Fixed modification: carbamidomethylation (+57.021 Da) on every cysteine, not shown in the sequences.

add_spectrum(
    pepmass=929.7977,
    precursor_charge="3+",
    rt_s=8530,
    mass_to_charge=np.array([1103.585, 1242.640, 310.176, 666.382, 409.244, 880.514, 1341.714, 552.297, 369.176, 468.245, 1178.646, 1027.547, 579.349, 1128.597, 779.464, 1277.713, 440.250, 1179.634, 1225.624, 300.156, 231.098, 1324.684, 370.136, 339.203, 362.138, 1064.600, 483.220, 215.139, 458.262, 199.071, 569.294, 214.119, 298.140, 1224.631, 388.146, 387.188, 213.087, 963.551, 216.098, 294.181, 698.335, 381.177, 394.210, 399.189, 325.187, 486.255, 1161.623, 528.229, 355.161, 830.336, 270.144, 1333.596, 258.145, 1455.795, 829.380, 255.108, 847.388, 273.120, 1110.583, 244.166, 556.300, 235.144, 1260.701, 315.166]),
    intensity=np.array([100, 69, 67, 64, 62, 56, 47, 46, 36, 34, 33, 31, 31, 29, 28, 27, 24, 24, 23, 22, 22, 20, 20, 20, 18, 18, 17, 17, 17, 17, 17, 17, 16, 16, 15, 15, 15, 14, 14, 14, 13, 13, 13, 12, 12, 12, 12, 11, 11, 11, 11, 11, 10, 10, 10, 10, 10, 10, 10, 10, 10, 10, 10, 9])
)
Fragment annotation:
- 1242.64: y11
- 310.18: y2
- 666.38: y6
- 409.24: y3
- 880.51: y8
- 1341.71: y12
- 369.18: b4-H2O
- 468.25: b5-H2O
- 1178.65: y11-CH4SO
- 1027.55: y9
- 579.35: y5
- 1128.60: y10
- 779.46: y7
- 1277.71: y12-CH4SO
- 1225.62: y11-NH3
- 300.16: b3
- 231.10: int(TE)
- 1324.68: y12-NH3
- 362.14: int(TEM)
- 1064.60: y10-CH4SO
- 215.14: int(TI)
- 458.26: a5
- 569.29: b6-H2O
- 214.12: int(VN)
- 1224.63: y11-H2O
- 388.15: int(DGNT)
- 387.19: b4
- 213.09: int(TE-H2O)
- 963.55: y9-CH4SO
- 216.10: int(NT)
- 698.34: b7-H2O
- 486.26: b5
- 1333.60: b13
- 258.15: int(LSG)
- 829.38: b8-H2O
- 255.11: int(GNT-H2O)
- 847.39: b8
- 273.12: int(GNT)
- 1110.58: y10-H2O
- 315.17: int(VNT)
Putative IDs:
1. GIESVTEMVDGNTIVNTM[Oxidation]TLSGIVYK (confidence 99%)
Modified residues: oxidation on M18
Formula: C119H199N29O43S2
Theoretical neutral mass: 2786.3718 Da
Error: -0.2 ppm
Matched intensity: 69%
Backbone bonds with an ion: 15 of 25
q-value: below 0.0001
Protein match: Fatty acid-binding protein, liver (LOC127376399, A0A8P4KIZ9)
Precursor neutral mass: 2786.371 Da
Order taken from the database: G1-E3, T6-M8, V9-T13, G22-I23, Y25-K26

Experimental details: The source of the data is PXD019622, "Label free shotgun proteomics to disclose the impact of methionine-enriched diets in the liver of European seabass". Taxonomy: Dicentrarchus labrax. The peptides come from proteins digested with trypsin. Run on Q Exactive.